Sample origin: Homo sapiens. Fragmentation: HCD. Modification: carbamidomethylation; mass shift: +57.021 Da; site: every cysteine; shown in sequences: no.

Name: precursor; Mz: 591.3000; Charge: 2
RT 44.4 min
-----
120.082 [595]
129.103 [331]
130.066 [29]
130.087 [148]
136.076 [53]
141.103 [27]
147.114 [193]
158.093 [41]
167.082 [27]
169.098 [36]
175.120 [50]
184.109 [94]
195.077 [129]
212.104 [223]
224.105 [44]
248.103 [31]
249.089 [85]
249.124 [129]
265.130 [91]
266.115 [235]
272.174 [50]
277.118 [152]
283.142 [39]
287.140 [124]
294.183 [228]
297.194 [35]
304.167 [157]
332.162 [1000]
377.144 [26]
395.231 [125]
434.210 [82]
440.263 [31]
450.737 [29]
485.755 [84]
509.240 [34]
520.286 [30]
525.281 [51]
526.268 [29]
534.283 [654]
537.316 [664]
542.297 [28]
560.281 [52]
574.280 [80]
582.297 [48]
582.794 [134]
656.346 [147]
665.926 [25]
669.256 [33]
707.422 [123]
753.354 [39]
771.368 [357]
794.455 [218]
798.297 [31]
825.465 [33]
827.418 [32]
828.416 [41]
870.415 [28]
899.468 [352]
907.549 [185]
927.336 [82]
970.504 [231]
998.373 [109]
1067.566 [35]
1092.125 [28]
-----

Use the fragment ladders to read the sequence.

For precursor m/z 591.3000 and charge 2+: neutral mass 1180.585 Da.

y ions in order from the C-terminus, measured from water plus a proton (19.018):
y1 147.114: +128.096 = K
y2 294.183: +147.069 = F
y3 395.231: +101.048 = T
y4 542.297: +147.066 = F
y5 656.346: +114.049 = N
y6 771.368: +115.022 = D
y7 899.468: +128.100 = K
y8 970.504: +71.036 = A
y9 1067.566: +97.062 = P
Taking the last y ion from MH+ leaves 114.03 = N

Reading from the N-terminal end, the b series starts at a proton (1.007):
b2 212.104: +211.097 = maybe N + P; order not shown
b3 283.142: +71.038 = A
b5 526.268: +243.126 = maybe D + K, or R + S; order not shown

The peptide NPAKDNFTFK is the match, with a theoretical mass of 1180.588 Da.

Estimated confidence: fairly high
Peaks accounted for: 120.082 is imm F, 129.103 is y1-H2O, 130.087 is y1-NH3, 141.103 is int PA-CO, 147.114 is y1, 169.098 is int PA, 184.109 is a2, 195.077 is b2-NH3, 212.104 is b2, 249.124 is int FT, 265.130 is b3-H2O, 266.115 is b3-NH3, 283.142 is b3, 294.183 is y2, 297.194 is int PAK, 395.231 is y3, 485.755 is y8^2+, 509.240 is b5-NH3, 525.281 is y4-NH3, 526.268 is b5, 534.283 is y9^2+, 542.297 is y4, 582.297 is parent-H2O^2+, 582.794 is parent-NH3^2+, 656.346 is y5, 753.354 is y6-H2O, 771.368 is y6, 870.415 is b8-H2O, 899.468 is y7, 970.504 is y8, 1067.566 is y9